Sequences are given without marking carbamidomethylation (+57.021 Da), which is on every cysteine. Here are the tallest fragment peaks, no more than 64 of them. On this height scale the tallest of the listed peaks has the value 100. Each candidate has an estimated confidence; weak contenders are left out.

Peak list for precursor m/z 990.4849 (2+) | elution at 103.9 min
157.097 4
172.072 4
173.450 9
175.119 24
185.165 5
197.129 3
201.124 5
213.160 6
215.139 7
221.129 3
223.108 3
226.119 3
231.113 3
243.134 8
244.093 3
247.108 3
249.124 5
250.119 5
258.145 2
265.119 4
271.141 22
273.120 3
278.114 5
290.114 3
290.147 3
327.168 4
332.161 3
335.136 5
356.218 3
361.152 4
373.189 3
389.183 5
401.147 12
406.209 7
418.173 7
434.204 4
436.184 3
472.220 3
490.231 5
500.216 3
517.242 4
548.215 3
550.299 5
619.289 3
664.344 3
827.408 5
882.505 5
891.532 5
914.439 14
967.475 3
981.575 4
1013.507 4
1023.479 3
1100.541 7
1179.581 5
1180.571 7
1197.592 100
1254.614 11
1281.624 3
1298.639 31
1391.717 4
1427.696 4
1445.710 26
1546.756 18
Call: VGNYTFTPSVSYNFLDR (highly likely)
Mods: none; Chemical formula: C91H130N22O28; Explained intensity: 70%; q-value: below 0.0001; Source protein: Organic solvent tolerance protein OstA (HMPREF0397_0253, D5RAL8); Organism: Fusobacterium nucleatum
Annotation:
157.097 4 b2
172.072 4 int(GN)
173.450 9 unknown
175.119 24 y1
185.165 5 unknown
197.129 3 unknown
201.124 5 unknown
213.160 6 unknown
215.139 7 unknown
221.129 3 int(TF-CO)
223.108 3 unknown
226.119 3 unknown
231.113 3 int(TF-H2O)
243.134 8 unknown
244.093 3 unknown
247.108 3 int(YT-H2O)
249.124 5 int(TF)
250.119 5 int(NY-CO)
258.145 2 unknown
265.119 4 int(YT)
271.141 22 b3
273.120 3 y2-NH3
278.114 5 int(NY)
290.114 3 unknown
290.147 3 y2
327.168 4 unknown
332.161 3 unknown
335.136 5 int(GNY)
356.218 3 unknown
361.152 4 unknown
373.189 3 unknown
389.183 5 unknown
401.147 12 unknown
406.209 7 a4
418.173 7 unknown
434.204 4 b4
436.184 3 int(GNYT)
472.220 3 unknown
490.231 5 int(NFLD)
500.216 3 unknown
517.242 4 b5-H2O
548.215 3 unknown
550.299 5 y4
619.289 3 unknown
664.344 3 y5
827.408 5 y6
882.505 5 unknown
891.532 5 unknown
914.439 14 y7
967.475 3 unknown
981.575 4 unknown
1013.507 4 y8
1023.479 3 unknown
1100.541 7 y9
1179.581 5 y10-H2O
1180.571 7 y10-NH3
1197.592 100 y10
1254.614 11 unknown
1281.624 3 y11-NH3
1298.639 31 y11
1391.717 4 unknown
1427.696 4 y12-H2O
1445.710 26 y12
1546.756 18 y13

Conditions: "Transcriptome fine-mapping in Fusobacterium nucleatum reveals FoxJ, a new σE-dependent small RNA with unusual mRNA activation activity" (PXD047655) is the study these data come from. Sampled organism(s): Fusobacterium nucleatum subsp. nucleatum ATCC 23726. Recorded for this sample: strain: ATCC 23726; material: cells; genome: NZ_CP028109.1. Cleavage enzyme: trypsin. The spectra come from Orbitrap Fusion, and fragmentation was by HCD.